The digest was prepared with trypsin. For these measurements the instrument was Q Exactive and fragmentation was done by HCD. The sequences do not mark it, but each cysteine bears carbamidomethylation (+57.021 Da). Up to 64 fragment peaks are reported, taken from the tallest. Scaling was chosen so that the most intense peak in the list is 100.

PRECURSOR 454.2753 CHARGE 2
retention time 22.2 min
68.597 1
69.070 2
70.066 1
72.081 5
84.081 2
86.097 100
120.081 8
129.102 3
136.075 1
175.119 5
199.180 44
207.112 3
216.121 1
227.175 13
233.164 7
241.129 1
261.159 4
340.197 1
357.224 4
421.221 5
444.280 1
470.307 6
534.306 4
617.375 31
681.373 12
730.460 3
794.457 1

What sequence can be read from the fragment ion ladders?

Precursor record: m/z 454.2753 | charge 2+ | neutral mass 906.536 Da.

y ions read from the C-terminal end; the starting point is water plus a proton (19.018):
y1 175.119: +156.101 = R
y3 421.221: +246.102 = a gap that could be M(+15.99) + V
y4 534.306: +113.085 = L/I
y5 681.373: +147.067 = F
y6 794.457: +113.084 = L/I
Between the last y ion and the whole peptide (MH+): 113.09 = L/I

That gives LLFL[246.102]R; these steps do not settle the rest. L = Leu or Ile.

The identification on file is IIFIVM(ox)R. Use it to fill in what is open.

246.102 = VM(ox) (calculated 246.104)
The whole peptide comes to 906.536 Da, against 906.536 measured.

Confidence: 99%
Fragment annotation:
m/z 86.10: immonium L/I
m/z 199.18: a2
m/z 617.38: y5-CH4SO
m/z 227.18: b2
m/z 681.37: y5
m/z 120.08: immonium F
m/z 233.16: internal IF-CO
m/z 470.31: y4-CH4SO
m/z 421.22: y3
m/z 175.12: y1
m/z 72.08: immonium V
m/z 534.31: y4
m/z 357.22: y3-CH4SO
m/z 261.16: internal IF
m/z 730.46: y6-CH4SO
m/z 794.46: y6